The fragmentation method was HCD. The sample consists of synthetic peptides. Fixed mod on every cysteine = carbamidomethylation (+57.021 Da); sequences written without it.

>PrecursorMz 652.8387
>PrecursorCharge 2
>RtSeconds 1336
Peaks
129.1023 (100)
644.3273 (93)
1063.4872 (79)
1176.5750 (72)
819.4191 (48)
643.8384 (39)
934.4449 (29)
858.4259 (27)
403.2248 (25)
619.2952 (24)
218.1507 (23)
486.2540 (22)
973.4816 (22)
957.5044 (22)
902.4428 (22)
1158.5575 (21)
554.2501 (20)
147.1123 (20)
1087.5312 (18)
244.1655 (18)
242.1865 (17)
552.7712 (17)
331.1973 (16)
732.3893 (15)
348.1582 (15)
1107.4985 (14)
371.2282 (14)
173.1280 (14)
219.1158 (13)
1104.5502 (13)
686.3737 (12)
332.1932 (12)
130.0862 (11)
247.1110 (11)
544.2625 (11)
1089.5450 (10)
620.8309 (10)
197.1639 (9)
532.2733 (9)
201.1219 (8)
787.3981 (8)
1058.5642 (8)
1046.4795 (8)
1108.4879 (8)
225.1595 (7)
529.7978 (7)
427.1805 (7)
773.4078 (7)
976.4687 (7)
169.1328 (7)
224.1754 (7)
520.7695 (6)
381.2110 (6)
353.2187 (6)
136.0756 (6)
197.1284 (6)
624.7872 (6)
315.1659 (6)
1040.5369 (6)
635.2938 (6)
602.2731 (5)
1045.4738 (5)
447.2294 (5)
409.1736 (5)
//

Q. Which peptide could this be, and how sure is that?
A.
1. KLEDSLSEANAK, probability 99%

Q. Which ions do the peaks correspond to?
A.
147.1123: y1
218.1507: y2
332.1932: y3
403.2248: y4
532.2733: y5
619.2952: y6
732.3893: y7
819.4191: y8
934.4449: y9
1063.4872: y10
1176.5750: y11
242.1865: b2
371.2282: b3
486.2540: b4
686.3737: b6
773.4078: b7
902.4428: b8
973.4816: b9
1087.5312: b10
544.2625: b10(2+)
1158.5575: b11
129.1023: y1-H2O
130.0862: y1-NH3
201.1219: y2-NH3
315.1659: y3-NH3
602.2731: y6-NH3
1045.4738: y10-H2O
1046.4795: y10-NH3
224.1754: b2-H2O
225.1595: b2-NH3
353.2187: b3-H2O
643.8384: precursor-H2O(2+)
644.3273: precursor-NH3(2+)

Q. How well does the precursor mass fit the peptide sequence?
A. Since the calculated m/z is 652.8383, the error works out to +0.7 ppm.